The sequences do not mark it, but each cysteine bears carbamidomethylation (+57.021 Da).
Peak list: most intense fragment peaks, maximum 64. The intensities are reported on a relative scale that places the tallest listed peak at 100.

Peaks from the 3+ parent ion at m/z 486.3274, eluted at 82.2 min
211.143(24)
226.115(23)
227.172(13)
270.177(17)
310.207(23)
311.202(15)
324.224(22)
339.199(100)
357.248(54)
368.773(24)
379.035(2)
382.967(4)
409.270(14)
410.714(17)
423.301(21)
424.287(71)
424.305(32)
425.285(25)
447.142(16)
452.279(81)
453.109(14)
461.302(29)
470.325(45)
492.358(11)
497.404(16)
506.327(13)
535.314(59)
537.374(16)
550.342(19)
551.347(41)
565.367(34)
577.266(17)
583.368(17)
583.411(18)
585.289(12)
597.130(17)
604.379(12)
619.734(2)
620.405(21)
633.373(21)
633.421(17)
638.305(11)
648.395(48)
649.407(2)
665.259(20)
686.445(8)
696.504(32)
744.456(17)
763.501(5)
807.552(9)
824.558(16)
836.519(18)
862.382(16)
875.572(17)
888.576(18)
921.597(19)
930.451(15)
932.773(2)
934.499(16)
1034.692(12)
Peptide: ILPVIPQLIIPIK
P(correct): 0.50
Not ruled out: ILPVLPQLIIPIK (0.50)
Mass alone cannot separate the I and L versions.
Precursor neutral mass: 1455.960 Da
Peak identities (best match): 227.172 -> b2; 310.207 -> int. LPV; 324.224 -> b3; 339.199 -> int. IPQ; 357.248 -> y3; 423.301 -> b4; 452.279 -> int. IPQL; 461.302 -> y8(2+); 470.325 -> y4; 535.314 -> int. PVIPQ; 565.367 -> int. PQLII; 583.411 -> y5; 633.421 -> b6; 696.504 -> y6; 744.456 -> b7-NH3; 824.558 -> y7; 921.597 -> y8; 1034.692 -> y9

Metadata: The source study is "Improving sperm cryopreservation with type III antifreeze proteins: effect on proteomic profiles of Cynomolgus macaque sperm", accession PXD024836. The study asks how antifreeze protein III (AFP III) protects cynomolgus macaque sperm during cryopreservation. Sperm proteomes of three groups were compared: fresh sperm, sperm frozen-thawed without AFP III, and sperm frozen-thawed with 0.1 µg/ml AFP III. Sample conditions: organism: Macaca fascicularis; material: sperm. Enzymatic digestion was performed using trypsin. Data were collected on timsTOF Pro.